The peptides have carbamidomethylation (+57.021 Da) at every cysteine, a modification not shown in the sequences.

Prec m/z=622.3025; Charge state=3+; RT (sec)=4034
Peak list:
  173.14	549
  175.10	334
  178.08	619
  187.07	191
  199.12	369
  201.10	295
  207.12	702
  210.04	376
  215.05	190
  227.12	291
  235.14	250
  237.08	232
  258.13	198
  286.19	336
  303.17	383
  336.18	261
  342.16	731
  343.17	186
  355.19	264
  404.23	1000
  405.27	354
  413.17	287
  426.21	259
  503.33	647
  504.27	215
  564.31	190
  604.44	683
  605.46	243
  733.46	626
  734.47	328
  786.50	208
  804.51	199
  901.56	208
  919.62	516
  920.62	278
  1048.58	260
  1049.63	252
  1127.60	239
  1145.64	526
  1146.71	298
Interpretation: AYDGLSLPEDAETVTAGR (confidence 99%)
Modified residues: none; Explained intensity: 60%; Cleavages seen: 11 of 17; Order not shown by the fragments: A1-Y2, D3-L7, A16-G17
Labelled peaks:
175.10,y(1)
207.12,a(2)
235.14,b(2)
286.19,y(3)-NH3
303.17,y(3)
404.23,y(4)
405.27,y(4) iso1
503.33,y(5)
504.27,y(5) iso1
564.31,y(11)-H2O++
604.44,y(6)
605.46,y(6) iso1
733.46,y(7)
734.47,y(7) iso1
786.50,y(8)-H2O
804.51,y(8)
919.62,y(9)
920.62,y(9) iso1
1048.58,y(10)
1127.60,y(11)-H2O
1145.64,y(11)
1146.71,y(11) iso1

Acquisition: Enzymatic digestion was performed using trypsin. Which fragmentation method? HCD. Fragment tolerance: 0.5 m/z.